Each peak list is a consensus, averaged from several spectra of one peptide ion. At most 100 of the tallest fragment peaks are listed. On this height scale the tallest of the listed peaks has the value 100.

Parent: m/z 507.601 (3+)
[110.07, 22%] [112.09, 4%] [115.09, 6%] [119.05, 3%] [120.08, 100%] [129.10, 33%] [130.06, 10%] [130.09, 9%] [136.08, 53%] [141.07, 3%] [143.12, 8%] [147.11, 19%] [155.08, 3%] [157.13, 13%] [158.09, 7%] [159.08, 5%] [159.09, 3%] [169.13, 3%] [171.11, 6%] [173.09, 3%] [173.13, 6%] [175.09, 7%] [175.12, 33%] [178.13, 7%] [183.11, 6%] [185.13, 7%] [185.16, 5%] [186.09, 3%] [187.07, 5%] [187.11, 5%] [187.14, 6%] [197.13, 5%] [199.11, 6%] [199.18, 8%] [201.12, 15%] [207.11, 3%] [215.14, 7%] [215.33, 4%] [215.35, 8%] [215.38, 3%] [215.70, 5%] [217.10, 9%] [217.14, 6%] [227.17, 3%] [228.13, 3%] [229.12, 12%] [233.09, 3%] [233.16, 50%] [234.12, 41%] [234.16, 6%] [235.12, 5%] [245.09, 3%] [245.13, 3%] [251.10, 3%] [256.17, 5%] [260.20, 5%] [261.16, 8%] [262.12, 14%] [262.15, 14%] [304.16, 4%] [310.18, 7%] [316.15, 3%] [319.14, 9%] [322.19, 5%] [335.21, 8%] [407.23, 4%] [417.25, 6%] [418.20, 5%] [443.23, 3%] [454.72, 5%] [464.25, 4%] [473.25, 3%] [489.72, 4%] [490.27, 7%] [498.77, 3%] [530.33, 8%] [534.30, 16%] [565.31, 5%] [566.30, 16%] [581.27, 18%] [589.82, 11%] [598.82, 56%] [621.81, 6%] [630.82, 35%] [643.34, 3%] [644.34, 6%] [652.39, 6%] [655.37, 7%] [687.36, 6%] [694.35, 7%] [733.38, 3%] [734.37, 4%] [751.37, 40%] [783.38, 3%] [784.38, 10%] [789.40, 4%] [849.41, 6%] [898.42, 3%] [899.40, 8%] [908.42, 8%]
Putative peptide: FIESVM(ox)EPLRQR
Est. probability: 0.99
Modifications: oxidation on M6
Elemental formula: C66H109N19O20S
Calculated mass: 1519.7817 Da
Matched intensity: 36%
Backbone bonds with an ion: 6 of 11
Species: Escherichia coli
Residues whose order the peaks leave open: S4-V5, M6-E7, P8-Q11
Peak assignments: 112.09 [immonium R-NH3], 120.08 [immonium F], 158.09 [y1-NH3], 175.12 [y1], 233.16 [a2], 234.16 [a2 iso1], 261.16 [b2], 316.15 [int. ESV], 335.21 [y5(2+)], 473.25 [y7(2+)], 534.30 [y9-CH4SO(2+)], 566.30 [y9(2+)], 598.82 [y10-CH4SO(2+)], 621.81 [y10-H2O(2+)], 630.82 [y10(2+)], 652.39 [y5-NH3], 655.37 [y11-CH4SO(2+)], 687.36 [y11(2+)]

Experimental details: The analysed material came from Escherichia coli. Which fragmentation method? HCD.